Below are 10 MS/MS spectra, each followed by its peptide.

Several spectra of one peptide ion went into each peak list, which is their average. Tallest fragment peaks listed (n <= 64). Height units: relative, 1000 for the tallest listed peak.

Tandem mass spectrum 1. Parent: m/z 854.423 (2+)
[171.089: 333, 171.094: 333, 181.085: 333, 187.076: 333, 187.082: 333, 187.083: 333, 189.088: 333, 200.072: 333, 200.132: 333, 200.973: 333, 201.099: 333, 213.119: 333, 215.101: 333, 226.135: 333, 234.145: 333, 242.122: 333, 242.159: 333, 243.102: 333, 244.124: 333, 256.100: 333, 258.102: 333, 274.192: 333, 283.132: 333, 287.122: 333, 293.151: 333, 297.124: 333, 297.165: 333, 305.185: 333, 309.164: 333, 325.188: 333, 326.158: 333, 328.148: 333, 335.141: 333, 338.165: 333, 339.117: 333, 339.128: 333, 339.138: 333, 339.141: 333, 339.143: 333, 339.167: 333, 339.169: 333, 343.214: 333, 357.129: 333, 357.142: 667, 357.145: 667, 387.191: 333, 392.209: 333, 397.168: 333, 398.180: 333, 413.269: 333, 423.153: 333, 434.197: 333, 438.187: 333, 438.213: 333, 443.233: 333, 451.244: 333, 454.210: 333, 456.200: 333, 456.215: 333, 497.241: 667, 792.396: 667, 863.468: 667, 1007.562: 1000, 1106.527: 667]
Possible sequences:
* DASTVQVGSAAESISSAK - strong, 90%
Explained intensity: 18%; Order taken from the database: D1-A2, S3-Q6, V7-S9, A11-I14, S16-K18
Ions assigned:
[171.089: 333 unknown, 171.094: 333 unknown, 181.085: 333 unknown, 187.076: 333 b2, 187.082: 333 unknown, 187.083: 333 unknown, 189.088: 333 unknown, 200.072: 333 unknown, 200.132: 333 unknown, 200.973: 333 unknown, 201.099: 333 unknown, 213.119: 333 unknown, 215.101: 333 unknown, 226.135: 333 unknown, 234.145: 333 unknown, 242.122: 333 unknown, 242.159: 333 unknown, 243.102: 333 unknown, 244.124: 333 unknown, 256.100: 333 b3-H2O, 258.102: 333 unknown, 274.192: 333 unknown, 283.132: 333 unknown, 287.122: 333 unknown, 293.151: 333 unknown, 297.124: 333 unknown, 297.165: 333 unknown, 305.185: 333 y3, 309.164: 333 unknown, 325.188: 333 unknown, 326.158: 333 unknown, 328.148: 333 unknown, 335.141: 333 unknown, 338.165: 333 unknown, 339.117: 333 unknown, 339.128: 333 unknown, 339.138: 333 unknown, 339.141: 333 unknown, 339.143: 333 unknown, 339.167: 333 unknown, 339.169: 333 unknown, 343.214: 333 unknown, 357.129: 333 unknown, 357.142: 667 b4-H2O, 357.145: 667 unknown, 387.191: 333 unknown, 392.209: 333 y4, 397.168: 333 unknown, 398.180: 333 unknown, 413.269: 333 unknown, 423.153: 333 unknown, 434.197: 333 unknown, 438.187: 333 unknown, 438.213: 333 unknown, 443.233: 333 unknown, 451.244: 333 unknown, 454.210: 333 unknown, 456.200: 333 unknown, 456.215: 333 b5-H2O, 497.241: 667 unknown, 792.396: 667 y8, 863.468: 667 y9, 1007.562: 1000 unknown, 1106.527: 667 y12]

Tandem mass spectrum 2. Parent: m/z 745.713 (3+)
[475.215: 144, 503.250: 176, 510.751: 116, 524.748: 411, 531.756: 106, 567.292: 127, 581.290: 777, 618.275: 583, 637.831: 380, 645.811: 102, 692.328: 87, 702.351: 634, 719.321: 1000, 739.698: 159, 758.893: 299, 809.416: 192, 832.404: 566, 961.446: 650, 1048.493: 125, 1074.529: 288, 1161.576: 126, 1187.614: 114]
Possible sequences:
* DHDKPVQEVLIELTN(+0.98)GGVDR - strong, 90%
Explained intensity: 94%; Order taken from the database: D1-V6, Q7-E8, G16-R20
Ions assigned:
[475.215: 144 b8++, 503.250: 176 y5, 510.751: 116 unknown, 524.748: 411 b9++, 531.756: 106 unknown, 567.292: 127 unknown, 581.290: 777 b10++, 618.275: 583 y6, 637.831: 380 b11++, 645.811: 102 unknown, 692.328: 87 b6, 702.351: 634 b12++, 719.321: 1000 y7, 739.698: 159 parent-H2O+++, 758.893: 299 b13++, 809.416: 192 b14++, 832.404: 566 y8, 961.446: 650 y9, 1048.493: 125 b9, 1074.529: 288 y10, 1161.576: 126 b10, 1187.614: 114 y11]

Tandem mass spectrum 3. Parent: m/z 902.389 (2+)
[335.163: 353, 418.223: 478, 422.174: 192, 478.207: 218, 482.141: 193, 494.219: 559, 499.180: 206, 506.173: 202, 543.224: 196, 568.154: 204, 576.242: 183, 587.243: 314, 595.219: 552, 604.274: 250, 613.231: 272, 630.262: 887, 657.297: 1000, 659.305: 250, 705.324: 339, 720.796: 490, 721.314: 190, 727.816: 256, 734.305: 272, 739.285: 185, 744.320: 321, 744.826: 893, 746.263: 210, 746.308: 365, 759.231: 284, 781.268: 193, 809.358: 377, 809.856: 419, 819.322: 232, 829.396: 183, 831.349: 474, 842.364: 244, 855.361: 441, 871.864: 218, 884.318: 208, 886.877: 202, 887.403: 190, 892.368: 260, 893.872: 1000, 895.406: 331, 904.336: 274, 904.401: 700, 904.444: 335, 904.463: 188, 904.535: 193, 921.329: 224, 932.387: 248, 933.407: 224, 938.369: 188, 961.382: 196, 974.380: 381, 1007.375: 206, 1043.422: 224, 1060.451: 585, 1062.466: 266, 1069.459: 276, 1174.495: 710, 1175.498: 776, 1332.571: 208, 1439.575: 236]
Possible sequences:
* DAESNLNQTSSYEMSK - very strong, 99%
Explained intensity: 44%; Order taken from the database: D1-A2, S4-L6, M14-K16
Ions assigned:
[335.163: 353 unknown, 418.223: 478 unknown, 422.174: 192 unknown, 478.207: 218 unknown, 482.141: 193 unknown, 494.219: 559 y4, 499.180: 206 b5-H2O, 506.173: 202 unknown, 543.224: 196 unknown, 568.154: 204 unknown, 576.242: 183 unknown, 587.243: 314 unknown, 595.219: 552 unknown, 604.274: 250 unknown, 613.231: 272 b6-NH3, 630.262: 887 b6, 657.297: 1000 y5, 659.305: 250 unknown, 705.324: 339 unknown, 720.796: 490 unknown, 721.314: 190 unknown, 727.816: 256 unknown, 734.305: 272 unknown, 739.285: 185 unknown, 744.320: 321 b7, 744.826: 893 y13++, 746.263: 210 unknown, 746.308: 365 unknown, 759.231: 284 unknown, 781.268: 193 unknown, 809.358: 377 y14++, 809.856: 419 y14++ M+1, 819.322: 232 unknown, 829.396: 183 unknown, 831.349: 474 y7, 842.364: 244 unknown, 855.361: 441 b8-NH3, 871.864: 218 unknown, 884.318: 208 unknown, 886.877: 202 unknown, 887.403: 190 unknown, 892.368: 260 unknown, 893.872: 1000 parent-NH3++, 895.406: 331 unknown, 904.336: 274 unknown, 904.401: 700 unknown, 904.444: 335 unknown, 904.463: 188 unknown, 904.535: 193 unknown, 921.329: 224 unknown, 932.387: 248 y8, 933.407: 224 unknown, 938.369: 188 unknown, 961.382: 196 unknown, 974.380: 381 unknown, 1007.375: 206 unknown, 1043.422: 224 b10-NH3, 1060.451: 585 b10, 1062.466: 266 unknown, 1069.459: 276 unknown, 1174.495: 710 y10, 1175.498: 776 y10 M+1, 1332.571: 208 unknown, 1439.575: 236 b13]

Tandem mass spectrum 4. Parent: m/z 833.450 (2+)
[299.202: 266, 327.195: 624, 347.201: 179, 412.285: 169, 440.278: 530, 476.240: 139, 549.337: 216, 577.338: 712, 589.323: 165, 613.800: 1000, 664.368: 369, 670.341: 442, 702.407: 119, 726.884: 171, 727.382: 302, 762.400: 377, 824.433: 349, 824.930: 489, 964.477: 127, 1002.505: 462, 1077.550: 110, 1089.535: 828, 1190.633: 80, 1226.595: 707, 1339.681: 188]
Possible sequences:
* AAALIHSGNEILETAR - very strong, 99%
Explained intensity: 97%; Order taken from the database: G8-E10, T14-R16
Ions assigned:
[299.202: 266 a4, 327.195: 624 b4, 347.201: 179 y3, 412.285: 169 a5, 440.278: 530 b5, 476.240: 139 y4, 549.337: 216 a6, 577.338: 712 b6, 589.323: 165 y5, 613.800: 1000 y11++, 664.368: 369 b7, 670.341: 442 y12++, 702.407: 119 y6, 726.884: 171 y13++, 727.382: 302 unknown, 762.400: 377 y14++, 824.433: 349 parent-H2O++, 824.930: 489 parent-NH3++, 964.477: 127 b10, 1002.505: 462 y9, 1077.550: 110 b11, 1089.535: 828 y10, 1190.633: 80 b12, 1226.595: 707 y11, 1339.681: 188 y12]

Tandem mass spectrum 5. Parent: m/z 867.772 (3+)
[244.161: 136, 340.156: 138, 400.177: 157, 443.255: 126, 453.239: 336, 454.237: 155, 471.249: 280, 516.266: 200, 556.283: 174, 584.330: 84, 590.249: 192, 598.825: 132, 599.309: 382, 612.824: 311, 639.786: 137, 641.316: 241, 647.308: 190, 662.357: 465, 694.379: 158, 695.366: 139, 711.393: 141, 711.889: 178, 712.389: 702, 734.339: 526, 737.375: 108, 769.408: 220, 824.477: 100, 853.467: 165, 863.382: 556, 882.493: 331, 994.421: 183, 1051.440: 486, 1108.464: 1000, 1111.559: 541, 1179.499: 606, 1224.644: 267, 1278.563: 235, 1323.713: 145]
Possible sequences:
* AAQSIQLGINDIVVAGGMESMSNAPK - very strong, 99%
Explained intensity: 80%; Order taken from the database: A1-I5, N10-D11, S22-A24, P25-K26
Ions assigned:
[244.161: 136 y2, 340.156: 138 b4-H2O, 400.177: 157 int GIND, 443.255: 126 a5, 453.239: 336 b5-H2O, 454.237: 155 b5-H2O M+1, 471.249: 280 b5, 516.266: 200 y5, 556.283: 174 unknown, 584.330: 84 unknown, 590.249: 192 y12++, 598.825: 132 unknown, 599.309: 382 b6, 612.824: 311 unknown, 639.786: 137 y13++, 641.316: 241 unknown, 647.308: 190 y6, 662.357: 465 unknown, 694.379: 158 b7-H2O, 695.366: 139 b7-NH3, 711.393: 141 unknown, 711.889: 178 unknown, 712.389: 702 b7, 734.339: 526 y7, 737.375: 108 unknown, 769.408: 220 b8, 824.477: 100 unknown, 853.467: 165 unknown, 863.382: 556 y8, 882.493: 331 b9, 994.421: 183 y9, 1051.440: 486 y10, 1108.464: 1000 y11, 1111.559: 541 b11, 1179.499: 606 y12, 1224.644: 267 b12, 1278.563: 235 y13, 1323.713: 145 b13]

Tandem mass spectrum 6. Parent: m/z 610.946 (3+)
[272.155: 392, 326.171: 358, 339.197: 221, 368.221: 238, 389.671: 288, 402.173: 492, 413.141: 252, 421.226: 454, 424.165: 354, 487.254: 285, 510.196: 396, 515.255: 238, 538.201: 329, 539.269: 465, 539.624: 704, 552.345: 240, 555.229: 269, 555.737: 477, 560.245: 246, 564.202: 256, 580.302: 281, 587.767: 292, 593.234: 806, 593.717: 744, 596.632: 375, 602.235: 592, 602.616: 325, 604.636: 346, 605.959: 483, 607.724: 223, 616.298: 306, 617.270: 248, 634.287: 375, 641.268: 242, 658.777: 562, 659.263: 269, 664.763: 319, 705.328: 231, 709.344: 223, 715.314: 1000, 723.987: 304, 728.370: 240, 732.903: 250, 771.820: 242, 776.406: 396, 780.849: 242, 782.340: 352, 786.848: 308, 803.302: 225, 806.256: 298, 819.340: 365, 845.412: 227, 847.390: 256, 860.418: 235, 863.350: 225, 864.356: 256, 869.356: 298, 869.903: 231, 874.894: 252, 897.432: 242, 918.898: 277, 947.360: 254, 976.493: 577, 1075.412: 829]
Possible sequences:
* AGAAMLLQGGGGDDMHSSR - strong, 90%
Explained intensity: 30%; Order taken from the database: A1-M5, M15-R19
Ions assigned:
[272.155: 392 unknown, 326.171: 358 unknown, 339.197: 221 unknown, 368.221: 238 unknown, 389.671: 288 unknown, 402.173: 492 b5, 413.141: 252 unknown, 421.226: 454 unknown, 424.165: 354 y7++, 487.254: 285 a6, 510.196: 396 unknown, 515.255: 238 b6, 538.201: 329 y11++, 539.269: 465 unknown, 539.624: 704 unknown, 552.345: 240 unknown, 555.229: 269 unknown, 555.737: 477 unknown, 560.245: 246 unknown, 564.202: 256 unknown, 580.302: 281 unknown, 587.767: 292 unknown, 593.234: 806 y12-H2O++, 593.717: 744 y12-NH3++, 596.632: 375 unknown, 602.235: 592 y12++, 602.616: 325 unknown, 604.636: 346 unknown, 605.959: 483 unknown, 607.724: 223 unknown, 616.298: 306 unknown, 617.270: 248 y5, 634.287: 375 unknown, 641.268: 242 unknown, 658.777: 562 y13++, 659.263: 269 unknown, 664.763: 319 unknown, 705.328: 231 unknown, 709.344: 223 unknown, 715.314: 1000 y14++, 723.987: 304 unknown, 728.370: 240 unknown, 732.903: 250 unknown, 771.820: 242 y15-H2O++, 776.406: 396 unknown, 780.849: 242 unknown, 782.340: 352 unknown, 786.848: 308 unknown, 803.302: 225 unknown, 806.256: 298 unknown, 819.340: 365 unknown, 845.412: 227 unknown, 847.390: 256 unknown, 860.418: 235 unknown, 863.350: 225 unknown, 864.356: 256 unknown, 869.356: 298 unknown, 869.903: 231 unknown, 874.894: 252 unknown, 897.432: 242 unknown, 918.898: 277 unknown, 947.360: 254 unknown, 976.493: 577 unknown, 1075.412: 829 y11]

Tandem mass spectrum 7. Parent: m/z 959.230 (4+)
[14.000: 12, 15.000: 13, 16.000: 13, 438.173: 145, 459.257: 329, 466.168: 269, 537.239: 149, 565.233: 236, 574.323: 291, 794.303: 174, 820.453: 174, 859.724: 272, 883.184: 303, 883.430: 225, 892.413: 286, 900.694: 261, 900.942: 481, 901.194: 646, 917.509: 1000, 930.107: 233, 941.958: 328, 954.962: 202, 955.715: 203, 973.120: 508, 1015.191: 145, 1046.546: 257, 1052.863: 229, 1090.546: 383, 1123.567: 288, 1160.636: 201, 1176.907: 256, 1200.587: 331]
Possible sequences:
* AYAC(+57.02)VNDSAWHQLISHWLNTHAVIEPFVIATNR - strong, 90%
Explained intensity: 78%; Order taken from the database: A1-Y2, N6-D7, S8-V23, F27-V28, I29-R33
Ions assigned:
[14.000: 12 unknown, 15.000: 13 unknown, 16.000: 13 unknown, 438.173: 145 a4, 459.257: 329 y8++, 466.168: 269 b4, 537.239: 149 a5, 565.233: 236 b5, 574.323: 291 y5, 794.303: 174 b7, 820.453: 174 y7, 859.724: 272 unknown, 883.184: 303 unknown, 883.430: 225 unknown, 892.413: 286 b23+++, 900.694: 261 y31++++, 900.942: 481 y31++++ M+1, 901.194: 646 y31++++ M+2, 917.509: 1000 y8, 930.107: 233 b24+++, 941.958: 328 unknown, 954.962: 202 parent-NH3++++, 955.715: 203 unknown, 973.120: 508 b25+++, 1015.191: 145 unknown, 1046.546: 257 y9, 1052.863: 229 unknown, 1090.546: 383 y28+++, 1123.567: 288 y29+++, 1160.636: 201 unknown, 1176.907: 256 y30+++, 1200.587: 331 y31+++]

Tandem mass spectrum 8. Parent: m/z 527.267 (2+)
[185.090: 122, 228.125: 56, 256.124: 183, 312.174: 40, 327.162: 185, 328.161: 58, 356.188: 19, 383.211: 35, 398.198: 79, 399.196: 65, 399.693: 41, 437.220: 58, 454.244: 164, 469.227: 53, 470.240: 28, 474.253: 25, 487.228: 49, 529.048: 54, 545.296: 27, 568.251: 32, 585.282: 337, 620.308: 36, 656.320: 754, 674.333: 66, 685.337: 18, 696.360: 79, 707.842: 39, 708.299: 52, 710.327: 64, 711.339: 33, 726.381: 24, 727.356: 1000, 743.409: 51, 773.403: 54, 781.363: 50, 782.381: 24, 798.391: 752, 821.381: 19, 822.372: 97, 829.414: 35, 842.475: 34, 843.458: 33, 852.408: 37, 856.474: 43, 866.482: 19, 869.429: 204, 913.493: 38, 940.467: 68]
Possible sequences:
* (+42.01)-AAAAAAMAAHR - very strong, 99%
Explained intensity: 78%; Order taken from the database: H10-R11
Ions assigned:
[185.090: 122 b2, 228.125: 56 unknown, 256.124: 183 b3, 312.174: 40 y2, 327.162: 185 b4, 328.161: 58 b4 M+1, 356.188: 19 unknown, 383.211: 35 y3, 398.198: 79 b5, 399.196: 65 unknown, 399.693: 41 unknown, 437.220: 58 y4-NH3, 454.244: 164 y4, 469.227: 53 unknown, 470.240: 28 unknown, 474.253: 25 unknown, 487.228: 49 unknown, 529.048: 54 unknown, 545.296: 27 unknown, 568.251: 32 y5-NH3, 585.282: 337 y5, 620.308: 36 unknown, 656.320: 754 y6, 674.333: 66 unknown, 685.337: 18 unknown, 696.360: 79 unknown, 707.842: 39 unknown, 708.299: 52 unknown, 710.327: 64 y7-NH3, 711.339: 33 y7-NH3 M+1, 726.381: 24 unknown, 727.356: 1000 y7, 743.409: 51 unknown, 773.403: 54 unknown, 781.363: 50 y8-NH3, 782.381: 24 unknown, 798.391: 752 y8, 821.381: 19 unknown, 822.372: 97 unknown, 829.414: 35 unknown, 842.475: 34 unknown, 843.458: 33 unknown, 852.408: 37 y9-NH3, 856.474: 43 unknown, 866.482: 19 unknown, 869.429: 204 y9, 913.493: 38 unknown, 940.467: 68 y10]

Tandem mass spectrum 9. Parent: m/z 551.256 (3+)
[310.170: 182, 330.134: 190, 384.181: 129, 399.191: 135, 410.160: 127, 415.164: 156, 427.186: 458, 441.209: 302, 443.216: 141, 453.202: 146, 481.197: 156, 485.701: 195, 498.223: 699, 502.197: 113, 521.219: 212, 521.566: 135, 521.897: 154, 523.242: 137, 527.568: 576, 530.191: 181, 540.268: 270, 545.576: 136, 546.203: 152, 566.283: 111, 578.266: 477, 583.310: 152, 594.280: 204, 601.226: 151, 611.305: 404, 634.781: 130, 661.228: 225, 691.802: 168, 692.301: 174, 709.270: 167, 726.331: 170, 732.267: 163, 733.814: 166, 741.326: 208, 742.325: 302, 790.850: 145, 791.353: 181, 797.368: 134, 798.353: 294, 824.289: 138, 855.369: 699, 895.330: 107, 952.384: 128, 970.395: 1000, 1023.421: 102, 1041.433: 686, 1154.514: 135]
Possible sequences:
* APTNNLADGGYHMYK - very strong, 99%
Explained intensity: 79%; Order taken from the database: Y14-K15
Ions assigned:
[310.170: 182 y2, 330.134: 190 int TNN, 384.181: 129 b4, 399.191: 135 unknown, 410.160: 127 unknown, 415.164: 156 int GGYH, 427.186: 458 int PTNN, 441.209: 302 y3, 443.216: 141 int TNNL, 453.202: 146 unknown, 481.197: 156 b5-NH3, 485.701: 195 y8++, 498.223: 699 b5, 502.197: 113 unknown, 521.219: 212 y9++, 521.566: 135 unknown, 521.897: 154 unknown, 523.242: 137 unknown, 527.568: 576 y14+++, 530.191: 181 unknown, 540.268: 270 int PTNNL, 545.576: 136 parent-NH3+++, 546.203: 152 unknown, 566.283: 111 unknown, 578.266: 477 y4, 583.310: 152 a6, 594.280: 204 b6-NH3, 601.226: 151 unknown, 611.305: 404 b6, 634.781: 130 y11++, 661.228: 225 unknown, 691.802: 168 y12++, 692.301: 174 y12++ M+1, 709.270: 167 unknown, 726.331: 170 unknown, 732.267: 163 unknown, 733.814: 166 y13-NH3++, 741.326: 208 y5, 742.325: 302 y13++, 790.850: 145 y14++, 791.353: 181 y14++ M+1, 797.368: 134 b8, 798.353: 294 y6, 824.289: 138 unknown, 855.369: 699 y7, 895.330: 107 unknown, 952.384: 128 y8-H2O, 970.395: 1000 y8, 1023.421: 102 y9-H2O, 1041.433: 686 y9, 1154.514: 135 y10]

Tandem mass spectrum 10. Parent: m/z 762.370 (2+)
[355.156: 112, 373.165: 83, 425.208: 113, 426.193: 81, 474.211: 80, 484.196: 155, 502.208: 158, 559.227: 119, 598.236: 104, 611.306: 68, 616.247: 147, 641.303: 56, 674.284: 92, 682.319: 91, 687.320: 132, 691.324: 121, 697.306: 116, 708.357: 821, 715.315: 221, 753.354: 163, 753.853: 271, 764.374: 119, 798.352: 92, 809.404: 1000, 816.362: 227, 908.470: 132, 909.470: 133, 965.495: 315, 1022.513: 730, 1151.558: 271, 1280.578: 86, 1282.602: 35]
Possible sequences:
* AATEEGGVTPSVYSR - very strong, 99%
Explained intensity: 93%; Order taken from the database: T3-E4, S11-V12, Y13-R15
Ions assigned:
[355.156: 112 b4-H2O, 373.165: 83 b4, 425.208: 113 y3, 426.193: 81 unknown, 474.211: 80 a5, 484.196: 155 b5-H2O, 502.208: 158 b5, 559.227: 119 b6, 598.236: 104 b7-H2O, 611.306: 68 y5, 616.247: 147 b7, 641.303: 56 unknown, 674.284: 92 unknown, 682.319: 91 y13-H2O++, 687.320: 132 a8, 691.324: 121 y13++, 697.306: 116 b8-H2O, 708.357: 821 y6, 715.315: 221 b8, 753.354: 163 parent-H2O++, 753.853: 271 parent-NH3++, 764.374: 119 unknown, 798.352: 92 b9-H2O, 809.404: 1000 y7, 816.362: 227 b9, 908.470: 132 y8, 909.470: 133 y8 M+1, 965.495: 315 y9, 1022.513: 730 y10, 1151.558: 271 y11, 1280.578: 86 unknown, 1282.602: 35 unknown]

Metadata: The sample was sourced from Zea mays. Fragmented by CID.